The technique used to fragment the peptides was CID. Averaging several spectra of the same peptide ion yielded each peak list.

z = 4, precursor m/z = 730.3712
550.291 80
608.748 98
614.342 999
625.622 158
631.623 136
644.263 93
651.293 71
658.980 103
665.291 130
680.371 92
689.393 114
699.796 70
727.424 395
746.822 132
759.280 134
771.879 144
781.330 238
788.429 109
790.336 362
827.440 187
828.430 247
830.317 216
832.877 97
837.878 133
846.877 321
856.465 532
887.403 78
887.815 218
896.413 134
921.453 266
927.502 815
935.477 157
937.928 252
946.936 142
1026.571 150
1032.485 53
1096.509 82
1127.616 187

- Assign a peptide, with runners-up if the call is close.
  #1 RNDEEDAKEELYSLVTVAEIPAEGLK: confident, 99%

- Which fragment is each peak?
  614.342 (y6), 727.424 (y7), 856.465 (y8), 927.502 (y9), 1026.571 (y10), 1127.616 (y11), 921.453 (y25(3+)), 759.280 (b6), 830.317 (b7), 608.748 (b10(2+)), 665.291 (b11(2+)), 746.822 (b12(2+)), 790.336 (b13(2+)), 846.877 (b14(2+)), 896.413 (b15(2+)), 946.936 (b16(2+)), 631.623 (b16(3+)), 1096.509 (b19(2+)), 781.330 (b13-18(2+)), 837.878 (b14-18(2+)), 887.403 (b15-18(2+)), 937.928 (b16-18(2+))